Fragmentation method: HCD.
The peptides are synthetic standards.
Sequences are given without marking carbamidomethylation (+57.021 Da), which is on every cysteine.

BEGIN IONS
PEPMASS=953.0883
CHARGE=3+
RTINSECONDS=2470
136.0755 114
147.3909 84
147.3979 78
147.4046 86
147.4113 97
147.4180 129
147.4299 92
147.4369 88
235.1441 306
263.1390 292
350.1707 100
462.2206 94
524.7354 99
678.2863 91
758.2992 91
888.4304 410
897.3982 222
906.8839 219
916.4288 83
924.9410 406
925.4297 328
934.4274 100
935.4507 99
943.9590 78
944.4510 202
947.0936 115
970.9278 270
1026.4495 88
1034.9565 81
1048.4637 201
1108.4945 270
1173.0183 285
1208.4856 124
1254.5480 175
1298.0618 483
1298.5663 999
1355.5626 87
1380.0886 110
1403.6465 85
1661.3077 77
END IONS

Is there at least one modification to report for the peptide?
No, none to report.

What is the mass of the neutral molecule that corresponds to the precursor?
With 1.00728 as the proton mass, (m/z − 1.00728) × 3 = 2856.243 Da.

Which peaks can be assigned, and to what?
imm(Y) = 136.0755 | a2+ = 235.1441 | b2+ = 263.1390 | b3+ = 350.1707 | y4+ = 462.2206 | y9++ = 524.7354 | y11++ = 678.2863 | y12++ = 758.2992 | y8+ = 888.4304 | y15++ = 906.8839 | prec-H2O+++ = 947.0936 | y16++ = 970.9278 | y17-NH3++ = 1026.4495 | y17++ = 1034.9565 | y9+ = 1048.4637 | y18++ = 1108.4945 | y19++ = 1173.0183 | y10+ = 1208.4856 | y20++ = 1254.5480 | y21++ = 1298.0618 | b21++ = 1298.5663 | y11+ = 1355.5626

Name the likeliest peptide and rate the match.
1. VYSYEFQKPSLCFCCPETVEADK | 0.99

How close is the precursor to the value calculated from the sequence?
Theoretical m/z = 953.0888, thus error = -0.5 ppm.